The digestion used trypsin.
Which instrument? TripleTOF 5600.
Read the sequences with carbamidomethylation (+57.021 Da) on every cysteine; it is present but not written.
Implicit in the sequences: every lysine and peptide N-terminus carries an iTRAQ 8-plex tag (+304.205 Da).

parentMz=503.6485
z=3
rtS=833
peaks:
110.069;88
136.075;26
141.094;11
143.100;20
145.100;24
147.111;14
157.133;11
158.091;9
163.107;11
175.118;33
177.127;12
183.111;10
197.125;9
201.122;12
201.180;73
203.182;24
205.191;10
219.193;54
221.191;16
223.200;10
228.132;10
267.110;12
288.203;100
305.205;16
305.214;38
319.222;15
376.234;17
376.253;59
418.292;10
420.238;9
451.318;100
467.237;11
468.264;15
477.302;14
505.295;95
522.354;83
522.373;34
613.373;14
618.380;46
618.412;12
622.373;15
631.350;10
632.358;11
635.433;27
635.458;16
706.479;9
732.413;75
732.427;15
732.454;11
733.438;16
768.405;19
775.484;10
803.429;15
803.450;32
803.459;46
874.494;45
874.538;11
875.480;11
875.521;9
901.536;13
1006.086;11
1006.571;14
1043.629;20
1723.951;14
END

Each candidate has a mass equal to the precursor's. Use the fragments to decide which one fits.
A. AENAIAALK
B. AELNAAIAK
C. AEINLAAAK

Option: B; peptide: AELNAAIAK. Matched b and y ions stand at 7 for A, 10 for B and 6 for C.

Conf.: near certain, 99%
Marked peaks: 305.214 (cleaved tag); 376.253 (b1); 451.318 (y1); 477.302 (a2); 505.295 (b2); 522.354 (y2); 618.380 (b3); 618.412 (y3-NH3); 635.433 (y3); 706.479 (y4); 732.413 (b4); 803.459 (b5); 874.494 (b6); 874.538 (y6-NH3)